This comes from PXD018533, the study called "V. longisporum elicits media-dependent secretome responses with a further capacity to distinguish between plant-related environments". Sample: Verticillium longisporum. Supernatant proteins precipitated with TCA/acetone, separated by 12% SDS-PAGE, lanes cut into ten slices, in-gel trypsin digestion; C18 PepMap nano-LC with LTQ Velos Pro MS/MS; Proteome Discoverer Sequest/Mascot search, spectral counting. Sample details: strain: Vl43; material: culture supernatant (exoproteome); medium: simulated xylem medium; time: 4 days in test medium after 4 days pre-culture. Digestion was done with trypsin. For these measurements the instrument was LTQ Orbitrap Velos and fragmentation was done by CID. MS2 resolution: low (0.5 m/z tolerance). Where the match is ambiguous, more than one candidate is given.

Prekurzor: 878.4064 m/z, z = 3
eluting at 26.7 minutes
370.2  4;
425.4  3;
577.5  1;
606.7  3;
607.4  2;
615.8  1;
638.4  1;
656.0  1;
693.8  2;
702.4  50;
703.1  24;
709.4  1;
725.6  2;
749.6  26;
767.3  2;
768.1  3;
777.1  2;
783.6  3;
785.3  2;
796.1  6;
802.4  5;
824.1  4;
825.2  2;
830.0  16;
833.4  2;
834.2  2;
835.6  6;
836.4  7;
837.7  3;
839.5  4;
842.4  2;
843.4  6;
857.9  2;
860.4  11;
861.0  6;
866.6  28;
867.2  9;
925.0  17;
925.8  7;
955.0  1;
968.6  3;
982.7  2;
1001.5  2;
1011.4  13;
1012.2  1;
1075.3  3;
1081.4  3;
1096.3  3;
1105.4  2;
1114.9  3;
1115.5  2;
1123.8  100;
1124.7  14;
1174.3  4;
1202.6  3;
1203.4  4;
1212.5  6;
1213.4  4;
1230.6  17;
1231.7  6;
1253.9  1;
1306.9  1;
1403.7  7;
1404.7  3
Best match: unidentified